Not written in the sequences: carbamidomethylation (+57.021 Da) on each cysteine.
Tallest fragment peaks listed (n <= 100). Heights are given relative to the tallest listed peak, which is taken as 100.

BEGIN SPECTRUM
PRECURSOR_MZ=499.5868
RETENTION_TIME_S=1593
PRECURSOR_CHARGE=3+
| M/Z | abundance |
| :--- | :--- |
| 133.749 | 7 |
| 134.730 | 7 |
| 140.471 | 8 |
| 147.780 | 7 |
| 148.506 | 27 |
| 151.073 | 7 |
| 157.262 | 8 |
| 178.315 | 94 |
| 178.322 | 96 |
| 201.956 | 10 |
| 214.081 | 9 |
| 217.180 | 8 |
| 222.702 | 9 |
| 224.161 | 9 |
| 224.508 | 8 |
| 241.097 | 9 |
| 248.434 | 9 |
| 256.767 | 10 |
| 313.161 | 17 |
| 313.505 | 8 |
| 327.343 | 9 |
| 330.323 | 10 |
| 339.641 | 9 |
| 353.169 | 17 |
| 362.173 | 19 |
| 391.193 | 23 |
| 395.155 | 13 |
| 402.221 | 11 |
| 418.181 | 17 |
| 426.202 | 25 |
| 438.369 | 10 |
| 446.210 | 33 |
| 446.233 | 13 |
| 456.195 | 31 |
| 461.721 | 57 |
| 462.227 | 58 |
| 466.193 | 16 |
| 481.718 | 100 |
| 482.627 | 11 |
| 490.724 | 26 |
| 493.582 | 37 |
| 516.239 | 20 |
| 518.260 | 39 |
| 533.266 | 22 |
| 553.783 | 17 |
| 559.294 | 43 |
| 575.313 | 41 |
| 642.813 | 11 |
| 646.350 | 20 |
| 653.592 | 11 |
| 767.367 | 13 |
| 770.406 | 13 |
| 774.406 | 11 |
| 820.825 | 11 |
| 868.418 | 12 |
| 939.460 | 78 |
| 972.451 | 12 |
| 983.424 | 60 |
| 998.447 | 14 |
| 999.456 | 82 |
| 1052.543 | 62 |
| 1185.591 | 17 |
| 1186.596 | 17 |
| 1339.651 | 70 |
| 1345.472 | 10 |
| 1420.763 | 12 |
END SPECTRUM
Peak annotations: c3 = 313.161, b8-H2O++ = 353.169, b8++ = 362.173, y3 = 391.193, b9++ = 426.202, z4 = 446.210, b10++ = 461.721, y4 = 462.227, parent-H2O+++ = 493.582, b11++ = 518.260, b12++ = 553.783, z5 = 559.294, y5 = 575.313, y6 = 646.350, y7 = 774.406, c9 = 868.418, c10 = 939.460, c11 = 1052.543, z12 = 1185.591, z12+H = 1186.596, c14 = 1339.651
Matches:
  HASAPTSAQALADTR	confident
Modified residues: none
Molecular formula: C61H101N21O23
Mass error: +0.4 ppm
Matched intensity: 44%
Bond coverage: 7 of 14
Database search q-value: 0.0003
Order not shown by the fragments: H1-S3, A4-A8, D13-T14

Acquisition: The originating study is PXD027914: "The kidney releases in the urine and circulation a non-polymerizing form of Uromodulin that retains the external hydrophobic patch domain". Conditions of this sample: organism: Homo sapiens; method: Orbitrap Fusion Lumos, trypsin digest, EThcD. Digested with trypsin. Fragmentation method: EThcD.